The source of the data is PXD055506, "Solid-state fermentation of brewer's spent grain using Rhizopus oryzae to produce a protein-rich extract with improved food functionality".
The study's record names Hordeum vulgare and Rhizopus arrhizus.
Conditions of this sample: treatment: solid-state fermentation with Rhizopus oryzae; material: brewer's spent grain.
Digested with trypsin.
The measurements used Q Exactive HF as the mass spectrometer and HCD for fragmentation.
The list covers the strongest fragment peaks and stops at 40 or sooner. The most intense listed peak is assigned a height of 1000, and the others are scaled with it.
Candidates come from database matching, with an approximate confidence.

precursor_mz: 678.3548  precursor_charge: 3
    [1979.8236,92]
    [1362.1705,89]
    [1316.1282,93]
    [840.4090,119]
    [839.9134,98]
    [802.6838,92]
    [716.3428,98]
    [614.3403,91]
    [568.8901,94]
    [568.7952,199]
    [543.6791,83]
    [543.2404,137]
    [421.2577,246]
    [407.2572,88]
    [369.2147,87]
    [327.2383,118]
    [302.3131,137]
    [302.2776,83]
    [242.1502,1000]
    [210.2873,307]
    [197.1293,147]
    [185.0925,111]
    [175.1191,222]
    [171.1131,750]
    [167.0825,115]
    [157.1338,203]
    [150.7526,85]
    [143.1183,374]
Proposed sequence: AVAIPSVSGDPSYRPDVFR (0.90)
PTMs: none
Formula: C91H141N25O28
Calculated monoisotopic mass: 2032.0378 Da
Error: +2.3 ppm
Matched intensity: 65%
Labelled peaks: 242.1502 b3, 171.1131 b2, 143.1183 a2, 421.2577 y3, 175.1191 y1, 568.7952 y9^2, 543.2404 PSVSGD internal, 840.4090 y15^2+i, 167.0825 PS-H2O internal, 185.0925 PS internal, 839.9134 y15^2, 369.2147 AIPS internal